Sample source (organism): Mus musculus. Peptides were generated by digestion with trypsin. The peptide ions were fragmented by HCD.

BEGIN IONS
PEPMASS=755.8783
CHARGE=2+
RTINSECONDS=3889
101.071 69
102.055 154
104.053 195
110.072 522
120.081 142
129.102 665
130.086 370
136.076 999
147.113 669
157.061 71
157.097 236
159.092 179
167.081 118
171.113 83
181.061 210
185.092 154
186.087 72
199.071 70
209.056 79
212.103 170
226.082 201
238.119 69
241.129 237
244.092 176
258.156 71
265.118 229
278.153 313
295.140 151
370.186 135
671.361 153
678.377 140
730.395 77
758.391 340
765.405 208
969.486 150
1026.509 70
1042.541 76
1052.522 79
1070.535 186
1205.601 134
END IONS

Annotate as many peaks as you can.
y1 (147.11); y2 (278.15); b2 (258.16); b5 (671.36); b6 (758.39); b8 (969.49); b9 (1070.54); y1-H2O (129.10); y1-NH3 (130.09); b2-NH3 (241.13); b9-H2O (1052.52); a6 (730.40); a9 (1042.54); internal SP-CO (157.10); internal SP-H2O (167.08); internal SP (185.09); internal PN (212.10); internal TY (265.12); M immonium (104.05); Y immonium (136.08); W immonium (159.09)

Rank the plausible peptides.
TRWLNSPNTYMK (almost certain, 99%)

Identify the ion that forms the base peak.
Ion: Y immonium. m/z: 136.076. Corresponds to the immonium ion of tyrosine.

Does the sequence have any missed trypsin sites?
1; cleavage was missed after R2.

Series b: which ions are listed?
b2, b5, b6, b8 and b9.